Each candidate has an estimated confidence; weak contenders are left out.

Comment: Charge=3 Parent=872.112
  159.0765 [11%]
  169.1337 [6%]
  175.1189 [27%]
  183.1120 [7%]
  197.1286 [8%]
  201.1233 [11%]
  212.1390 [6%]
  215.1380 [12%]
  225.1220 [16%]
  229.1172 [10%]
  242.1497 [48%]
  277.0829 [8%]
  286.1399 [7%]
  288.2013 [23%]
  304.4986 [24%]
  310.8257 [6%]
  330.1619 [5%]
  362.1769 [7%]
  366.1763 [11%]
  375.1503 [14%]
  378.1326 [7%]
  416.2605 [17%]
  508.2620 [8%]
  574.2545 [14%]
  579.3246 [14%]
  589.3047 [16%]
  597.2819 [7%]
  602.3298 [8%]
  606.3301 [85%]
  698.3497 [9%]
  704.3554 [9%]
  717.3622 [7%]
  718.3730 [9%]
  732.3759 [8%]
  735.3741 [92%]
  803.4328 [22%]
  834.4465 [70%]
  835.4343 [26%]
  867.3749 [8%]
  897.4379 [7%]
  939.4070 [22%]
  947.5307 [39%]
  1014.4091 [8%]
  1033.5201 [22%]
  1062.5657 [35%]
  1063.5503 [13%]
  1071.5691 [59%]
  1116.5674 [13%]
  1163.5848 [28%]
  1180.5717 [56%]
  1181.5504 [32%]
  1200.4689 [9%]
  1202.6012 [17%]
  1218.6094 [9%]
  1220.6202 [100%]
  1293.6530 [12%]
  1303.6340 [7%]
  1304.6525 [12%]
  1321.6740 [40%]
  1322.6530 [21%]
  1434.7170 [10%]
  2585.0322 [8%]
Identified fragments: {"159.0765": "internal TG", "169.1337": "internal PV-CO", "175.1189": "y1", "183.1120": "internal VT-H2O", "197.1286": "internal PV", "201.1233": "internal VT", "215.1380": "internal IT", "225.1220": "b2-NH3", "229.1172": "internal VE", "242.1497": "b2", "277.0829": "internal EM[Oxidation]", "288.2013": "y2", "362.1769": "internal M[Oxidation]IT", "366.1763": "internal VEH", "375.1503": "internal TGTD", "378.1326": "internal TEM[Oxidation]", "416.2605": "y3", "508.2620": "b9-H2O++", "574.2545": "internal PVTEM[Oxidation]", "589.3047": "b5-H2O", "606.3301": "y4", "717.3622": "y5-H2O", "735.3741": "y5", "803.4328": "b7", "834.4465": "y6", "897.4379": "y15-H2O++", "947.5307": "y7", "1033.5201": "b9", "1062.5657": "y8", "1116.5674": "b10-CH4SO", "1163.5848": "y9", "1180.5717": "b10", "1202.6012": "y10-H2O", "1220.6202": "y10", "1293.6530": "b11", "1304.6525": "y11-NH3", "1321.6740": "y11", "1434.7170": "b13-NH3"}
Proposed peptides:
1. LQVEHPVTEM[Oxidation]ITGTDLVEW[Trp->Kynurenin]QLR [90%]
Formula: C114H184N30O38S
Explained intensity: 74%
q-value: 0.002
Protein match: Methylcrotonoyl-CoA carboxylase subunit alpha, mitochondrial (MCCC1, Q96RQ3)
Position in protein: 340-361
Taxon: Homo sapiens

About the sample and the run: Sample from Homo sapiens. Sample conditions: material: cells; extract: streptavidin pull-down of biotinylated proteins. Peptides were produced with trypsin as the protease. MS/MS acquired on Q Exactive HF. Fragment m/z values are singly charged equivalents where a charge could be assigned, and as recorded otherwise.